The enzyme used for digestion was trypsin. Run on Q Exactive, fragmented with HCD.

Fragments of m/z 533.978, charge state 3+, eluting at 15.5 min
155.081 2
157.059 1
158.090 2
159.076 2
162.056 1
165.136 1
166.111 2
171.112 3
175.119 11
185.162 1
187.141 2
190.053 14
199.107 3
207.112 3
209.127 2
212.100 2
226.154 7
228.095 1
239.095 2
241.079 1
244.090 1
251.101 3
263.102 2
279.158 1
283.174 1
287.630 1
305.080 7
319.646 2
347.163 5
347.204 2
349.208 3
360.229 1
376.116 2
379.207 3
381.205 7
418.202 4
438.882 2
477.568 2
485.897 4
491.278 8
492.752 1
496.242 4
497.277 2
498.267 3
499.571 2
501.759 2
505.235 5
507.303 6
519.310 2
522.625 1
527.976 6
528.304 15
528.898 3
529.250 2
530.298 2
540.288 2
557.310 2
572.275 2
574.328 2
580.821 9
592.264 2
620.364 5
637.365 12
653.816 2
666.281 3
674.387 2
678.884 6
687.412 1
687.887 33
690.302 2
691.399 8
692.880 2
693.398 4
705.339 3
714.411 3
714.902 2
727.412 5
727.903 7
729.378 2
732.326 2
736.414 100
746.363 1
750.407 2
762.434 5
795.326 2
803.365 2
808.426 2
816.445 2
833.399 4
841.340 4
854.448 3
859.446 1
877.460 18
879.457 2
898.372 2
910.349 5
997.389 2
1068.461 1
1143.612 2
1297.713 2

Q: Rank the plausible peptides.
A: KPTITSREIQTAVR, 0.99

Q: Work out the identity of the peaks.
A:
175.12	y1
574.33	y5
687.41	y6
530.30	y9++
580.82	y10++
637.37	y11++
687.89	y12++
736.41	y13++
491.28	y13+++
226.15	b2
158.09	y1-NH3
279.16	y5-NH3++
1143.61	y10-NH3
678.88	y12-H2O++
727.41	y13-H2O++
727.90	y13-NH3++
209.13	b2-NH3
527.98	precursor-H2O+++
528.30	precursor-NH3+++
171.11	int(AV)
199.11	int(PT)